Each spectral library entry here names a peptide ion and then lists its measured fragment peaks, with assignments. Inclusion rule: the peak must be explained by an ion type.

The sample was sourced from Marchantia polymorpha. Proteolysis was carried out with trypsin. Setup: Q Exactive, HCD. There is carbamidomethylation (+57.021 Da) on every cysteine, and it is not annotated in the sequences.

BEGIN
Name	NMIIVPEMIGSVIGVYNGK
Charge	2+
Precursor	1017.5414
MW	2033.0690
mz	I(rel)	annotation
129.103	0.04	y1-H2O+
136.076	0.04	imm Y
199.181	0.03	internal-II-CO
204.135	0.03	y2+
218.096	0.20	a2+
227.103	0.04	internal-PE
227.175	0.09	internal-II
245.132	0.03	internal-MI
246.091	0.50	b2+
318.177	0.04	y3+
331.180	0.11	a3+
342.149	0.04	b3-NH3+
358.142	0.05	internal-PEM
359.175	1.00	b3+
455.231	0.04	b4-NH3+
472.260	0.44	b4+
481.243	0.09	y4+
554.303	0.03	b5-NH3+
571.331	0.10	b5+
637.332	0.11	y6+
732.378	0.03	y14++
750.417	0.07	y7+
993.536	0.07	y10+
1463.759	0.29	y14+
END
Probability: 0.99

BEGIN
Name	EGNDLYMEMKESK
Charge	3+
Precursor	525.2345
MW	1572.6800
mz	I(rel)	annotation
102.055	0.24	a1+
104.053	0.35	imm M
129.103	0.46	y1-H2O+
130.087	0.10	y1-NH3+
136.076	1.00	imm Y
147.113	0.17	y1+
169.061	0.51	b2-H2O+
230.077	0.14	internal-ND
233.096	0.11	internal-ME-CO
234.145	0.52	y2+
261.091	0.16	internal-ME
267.116	0.47	internal-YM-CO
283.104	0.72	b3-H2O+
287.099	0.11	internal-GND
295.111	0.14	internal-YM
311.665	0.11	y5++
345.177	0.16	y3-H2O+
363.188	0.15	y3+
367.181	0.22	y6-H2O++
398.131	0.69	b4-H2O+
441.707	0.55	y7++
491.283	0.20	y4+
523.239	0.68	y8++
579.780	0.13	y9++
622.324	0.30	y5+
733.355	0.15	y6-H2O+
751.366	0.60	y6+
882.407	0.41	y7+
1045.471	0.13	y8+
END
Probability: 0.99